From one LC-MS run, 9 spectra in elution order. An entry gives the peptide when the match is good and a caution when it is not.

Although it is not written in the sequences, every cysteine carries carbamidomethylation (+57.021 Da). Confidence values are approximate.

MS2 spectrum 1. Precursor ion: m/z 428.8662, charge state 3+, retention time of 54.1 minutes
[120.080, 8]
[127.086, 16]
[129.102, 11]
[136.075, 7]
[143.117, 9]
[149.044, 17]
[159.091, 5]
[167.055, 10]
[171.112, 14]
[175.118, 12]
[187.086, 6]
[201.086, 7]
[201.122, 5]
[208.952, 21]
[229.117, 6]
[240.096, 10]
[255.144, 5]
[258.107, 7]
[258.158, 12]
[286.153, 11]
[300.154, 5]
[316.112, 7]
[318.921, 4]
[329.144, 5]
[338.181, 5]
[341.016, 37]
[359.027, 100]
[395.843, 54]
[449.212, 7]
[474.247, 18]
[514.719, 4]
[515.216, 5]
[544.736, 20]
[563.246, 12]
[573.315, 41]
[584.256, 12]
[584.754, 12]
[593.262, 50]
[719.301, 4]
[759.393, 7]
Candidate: VPGLIEGNEYR + a calcium ion in place of two protons (+37.947 Da) (site open) (40%)
Annotation:
imm Y: 136.075
y1: 175.118
y2: 338.181
y10^3+: 395.843
y3-H2O: 449.212
y9^2+: 544.736
y10-H2O^2+: 584.256
y10-NH3^2+: 584.754
y10^2+: 593.262

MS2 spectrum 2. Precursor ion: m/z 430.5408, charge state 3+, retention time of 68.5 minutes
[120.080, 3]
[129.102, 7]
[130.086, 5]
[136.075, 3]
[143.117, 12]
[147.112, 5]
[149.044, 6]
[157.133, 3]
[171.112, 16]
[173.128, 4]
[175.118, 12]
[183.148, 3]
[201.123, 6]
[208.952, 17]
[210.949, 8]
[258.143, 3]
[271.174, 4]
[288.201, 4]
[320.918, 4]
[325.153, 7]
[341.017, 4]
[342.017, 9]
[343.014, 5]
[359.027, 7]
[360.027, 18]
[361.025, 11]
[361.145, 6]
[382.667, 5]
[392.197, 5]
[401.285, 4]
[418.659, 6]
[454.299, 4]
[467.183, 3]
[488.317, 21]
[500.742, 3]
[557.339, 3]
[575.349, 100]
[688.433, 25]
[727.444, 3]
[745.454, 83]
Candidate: not identified

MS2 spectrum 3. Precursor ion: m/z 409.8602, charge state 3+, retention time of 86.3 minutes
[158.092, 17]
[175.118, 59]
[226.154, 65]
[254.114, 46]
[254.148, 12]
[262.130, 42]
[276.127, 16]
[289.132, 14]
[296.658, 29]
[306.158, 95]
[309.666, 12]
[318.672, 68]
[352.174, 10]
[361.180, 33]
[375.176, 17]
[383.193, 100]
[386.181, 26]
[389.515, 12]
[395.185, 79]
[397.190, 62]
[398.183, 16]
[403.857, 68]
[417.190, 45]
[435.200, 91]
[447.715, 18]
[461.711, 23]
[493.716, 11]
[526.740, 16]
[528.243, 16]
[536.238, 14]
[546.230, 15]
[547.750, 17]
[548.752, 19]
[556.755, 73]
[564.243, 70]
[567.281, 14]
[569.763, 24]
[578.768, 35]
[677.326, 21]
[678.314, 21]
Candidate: unassigned

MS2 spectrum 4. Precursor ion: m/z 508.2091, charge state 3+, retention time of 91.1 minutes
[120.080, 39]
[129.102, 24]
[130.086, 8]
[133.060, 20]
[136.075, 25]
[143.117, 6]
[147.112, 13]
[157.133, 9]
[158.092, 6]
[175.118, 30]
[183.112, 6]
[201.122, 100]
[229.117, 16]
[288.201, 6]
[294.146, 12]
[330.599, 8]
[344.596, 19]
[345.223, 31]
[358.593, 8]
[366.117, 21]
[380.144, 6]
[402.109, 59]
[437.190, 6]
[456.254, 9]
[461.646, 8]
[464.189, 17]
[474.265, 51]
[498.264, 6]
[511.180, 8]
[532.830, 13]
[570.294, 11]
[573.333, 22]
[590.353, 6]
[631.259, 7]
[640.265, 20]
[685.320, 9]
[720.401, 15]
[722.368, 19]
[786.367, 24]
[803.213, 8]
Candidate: DQGGYEDFVEGLR + a potassium ion in place of a proton (+37.956 Da) (site open) (90%)
Protein: Myosin light chain 1/3, skeletal muscle isoform (Myl1, P05977)
Annotation:
imm F: 120.080
imm Y: 136.075
y1-NH3: 158.092
y1: 175.118
y2: 288.201
y3: 345.223
y4-H2O: 456.254
y4: 474.265
y5: 573.333
y11-H2O^2+: 631.259
y11^2+: 640.265
y6: 720.401
b7: 803.213

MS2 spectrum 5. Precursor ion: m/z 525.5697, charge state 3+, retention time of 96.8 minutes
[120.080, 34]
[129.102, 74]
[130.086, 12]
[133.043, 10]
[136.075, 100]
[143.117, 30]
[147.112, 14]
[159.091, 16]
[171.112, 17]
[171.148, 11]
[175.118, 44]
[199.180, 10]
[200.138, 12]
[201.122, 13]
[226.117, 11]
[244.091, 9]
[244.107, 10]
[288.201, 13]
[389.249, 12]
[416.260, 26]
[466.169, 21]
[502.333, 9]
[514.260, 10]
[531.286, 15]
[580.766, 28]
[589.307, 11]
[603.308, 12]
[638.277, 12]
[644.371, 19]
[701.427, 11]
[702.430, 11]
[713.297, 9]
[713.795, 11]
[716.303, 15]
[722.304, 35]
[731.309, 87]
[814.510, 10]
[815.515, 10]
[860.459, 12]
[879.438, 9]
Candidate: IGEDYISDLDQLR with a calcium ion in place of two protons (+37.947 Da); the site is not settled (90%)
Protein: Glycogen phosphorylase, muscle form (Pygm, Q9WUB3)
Annotation:
imm Y: 136.075
a2: 143.117
b2: 171.112
y1: 175.118
int. IS: 201.122
int. DQ: 244.091
y2: 288.201
y3: 416.260
y4-NH3: 514.260
y4: 531.286
y9^2+: 580.766
y10^2+: 638.277
y5: 644.371
y12-H2O^2+: 722.304
y12^2+: 731.309

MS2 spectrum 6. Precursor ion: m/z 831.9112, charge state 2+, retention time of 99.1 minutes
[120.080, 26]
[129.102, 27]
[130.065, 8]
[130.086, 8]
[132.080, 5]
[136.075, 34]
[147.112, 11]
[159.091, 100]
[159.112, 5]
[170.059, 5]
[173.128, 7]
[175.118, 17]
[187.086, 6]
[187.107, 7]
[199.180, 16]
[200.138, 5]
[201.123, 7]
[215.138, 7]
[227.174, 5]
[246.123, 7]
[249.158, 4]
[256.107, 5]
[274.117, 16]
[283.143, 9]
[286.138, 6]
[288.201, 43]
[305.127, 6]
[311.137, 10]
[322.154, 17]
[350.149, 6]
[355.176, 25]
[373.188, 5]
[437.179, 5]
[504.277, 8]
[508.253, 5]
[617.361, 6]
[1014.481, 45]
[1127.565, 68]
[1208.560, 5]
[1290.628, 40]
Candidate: VSWYLD[Dehydrated]GNEITDLR (70%) or VSWYLDGNE[Dehydrated]ITDLR (20%)
Localization is not certain.
Protein: Titin (Ttn, A2ASS6)
Annotation, assuming the first:
imm Y: 136.075
imm W: 159.091
a2: 159.112
y1: 175.118
b2: 187.107
int. IT: 215.138
int. SW-CO: 246.123
int. SW-H2O: 256.107
int. SW: 274.117
y2: 288.201
int. WY-CO: 322.154
int. WY: 350.149
b3-H2O: 355.176
b3: 373.188
int. SWY: 437.179
y4: 504.277
y5: 617.361
y9: 1014.481
y10: 1127.565
y11: 1290.628

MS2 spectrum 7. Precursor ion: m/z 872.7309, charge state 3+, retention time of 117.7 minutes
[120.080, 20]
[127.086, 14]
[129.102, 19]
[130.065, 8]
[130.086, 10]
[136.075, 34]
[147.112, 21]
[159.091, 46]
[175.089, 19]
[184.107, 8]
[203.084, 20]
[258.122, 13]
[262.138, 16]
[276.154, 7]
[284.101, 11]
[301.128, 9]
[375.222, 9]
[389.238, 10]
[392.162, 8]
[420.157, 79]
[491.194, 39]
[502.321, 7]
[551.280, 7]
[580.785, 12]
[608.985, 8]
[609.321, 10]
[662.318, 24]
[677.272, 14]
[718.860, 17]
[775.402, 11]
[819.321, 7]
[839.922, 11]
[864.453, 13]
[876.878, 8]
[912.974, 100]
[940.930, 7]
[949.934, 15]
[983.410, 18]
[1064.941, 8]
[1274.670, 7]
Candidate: AMLSWEPPLEDGGSEITNYIIDK with a calcium ion in place of two protons (+37.947 Da); the site is not settled (40%)
Annotation:
y1-H2O: 129.102
y1-NH3: 130.086
imm Y: 136.075
y1: 147.112
imm W: 159.091
a2: 175.089
b2: 203.084
y2: 262.138
y3: 375.222
y17-H2O^2+: 940.930
y17^2+: 949.934

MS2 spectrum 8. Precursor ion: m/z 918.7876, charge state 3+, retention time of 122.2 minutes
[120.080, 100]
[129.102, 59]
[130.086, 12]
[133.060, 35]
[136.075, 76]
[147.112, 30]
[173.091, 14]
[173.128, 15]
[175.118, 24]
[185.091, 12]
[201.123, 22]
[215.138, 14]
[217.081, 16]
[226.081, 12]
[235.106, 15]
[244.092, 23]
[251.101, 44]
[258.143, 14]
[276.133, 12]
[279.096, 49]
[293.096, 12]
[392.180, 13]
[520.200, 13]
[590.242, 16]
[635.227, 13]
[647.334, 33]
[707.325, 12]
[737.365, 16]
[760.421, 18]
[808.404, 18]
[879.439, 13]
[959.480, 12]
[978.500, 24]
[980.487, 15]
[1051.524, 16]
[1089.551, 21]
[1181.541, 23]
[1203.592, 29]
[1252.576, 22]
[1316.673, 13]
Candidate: DYISEVSEIVSSQINSGNALSADVQK picked at isotope +1 (90%)
Mods: none
Share of listed intensity explained: 52%
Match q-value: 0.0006
Protein: Xin actin-binding repeat-containing protein 2 (Xirp2, Q4U4S6)
Annotation:
y1-H2O: 129.102
y1-NH3: 130.086
imm Y: 136.075
y1: 147.112
int. IS-CO: 173.128
int. IS: 201.123
int. SE: 217.081
a2: 251.101
y2-NH3: 258.143
b2: 279.096
b3: 392.180
b5-H2O: 590.242
y6: 647.334
b6: 707.325
y7: 760.421
y11: 1089.551
y12: 1203.592
y13: 1316.673

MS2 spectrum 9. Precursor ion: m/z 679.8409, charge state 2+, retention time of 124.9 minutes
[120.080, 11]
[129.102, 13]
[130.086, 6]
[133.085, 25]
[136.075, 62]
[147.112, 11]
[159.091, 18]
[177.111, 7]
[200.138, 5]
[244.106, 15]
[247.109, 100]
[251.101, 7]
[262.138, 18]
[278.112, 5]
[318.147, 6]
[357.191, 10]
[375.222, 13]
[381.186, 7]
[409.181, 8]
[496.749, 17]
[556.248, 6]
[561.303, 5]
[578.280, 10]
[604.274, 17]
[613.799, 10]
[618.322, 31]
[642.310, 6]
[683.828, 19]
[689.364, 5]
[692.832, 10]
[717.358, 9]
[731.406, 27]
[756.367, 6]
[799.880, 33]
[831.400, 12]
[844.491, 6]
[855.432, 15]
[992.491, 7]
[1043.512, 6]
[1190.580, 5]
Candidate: NPPFFDIPLAPM (70%)
Annotation:
imm F: 120.080
y2: 247.109
y3: 318.147
int. PPFFD: 604.274
int. PPFFDI: 717.358
b7: 831.400

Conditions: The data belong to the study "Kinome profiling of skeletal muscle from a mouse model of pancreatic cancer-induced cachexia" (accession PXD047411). Sample source (organism): Mus musculus. The study examines how pancreatic cancer-induced cachexia changes the active kinome of skeletal muscle. Mice received orthotopic pancreatic cancer cells or a sham surgery. Quadriceps muscle was collected when tumour-bearing mice showed cachexia and was profiled by kinase inhibitor bead enrichment and LC-MS/MS. Recorded for this sample: strain: C57BL/6J; material: quadriceps muscle; extract: multiplexed kinase inhibitor bead enrichment. The digest was prepared with trypsin. Note that the data were acquired on Q Exactive HF with HCD fragmentation.